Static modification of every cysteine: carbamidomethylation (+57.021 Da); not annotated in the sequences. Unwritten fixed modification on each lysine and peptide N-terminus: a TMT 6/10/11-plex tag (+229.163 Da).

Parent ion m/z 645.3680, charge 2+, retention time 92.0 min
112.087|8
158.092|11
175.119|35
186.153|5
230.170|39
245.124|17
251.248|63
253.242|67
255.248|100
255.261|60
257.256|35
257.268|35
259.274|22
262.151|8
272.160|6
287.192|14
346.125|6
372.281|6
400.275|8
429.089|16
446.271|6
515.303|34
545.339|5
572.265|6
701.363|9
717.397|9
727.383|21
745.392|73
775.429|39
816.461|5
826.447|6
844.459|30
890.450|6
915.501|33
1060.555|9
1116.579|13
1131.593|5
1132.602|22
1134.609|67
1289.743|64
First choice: GLDETVAISR
P(correct): 99%
Modifications: only the fixed ones | Molecular formula: C52[13C]4H97N14[15N]O19 | Monoisotopic mass: 1288.7190 Da | Bonds covered: 8 of 9 | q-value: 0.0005 | Measured neutral mass: 1288.721 Da | Order not shown by the fragments: E4-T5
Fragment ions:
imm R-NH3	112.087
y1-NH3	158.092
y1	175.119
intact tag	230.170
y2-NH3	245.124
y2	262.151
internal TVA	272.160
b1	287.192
internal DET	346.125
a2	372.281
b2	400.275
y4	446.271
b3	515.303
y5	545.339
a5	717.397
b5-H2O	727.383
b5	745.392
y7	775.429
a6	816.461
b6-H2O	826.447
b6	844.459
y8	890.450
b7	915.501

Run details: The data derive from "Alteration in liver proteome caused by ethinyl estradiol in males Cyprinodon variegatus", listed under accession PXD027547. The sample comes from Cyprinodon variegatus. The sample: run type: fraction series; material: liver; sex: male; TMT mix: 5 ethinyl estradiol 100 ng/L pools and 5 solvent control (DMSO) pools; time: 7 days exposure. Digestion was done with trypsin. Note that the instrument was LTQ Orbitrap Elite.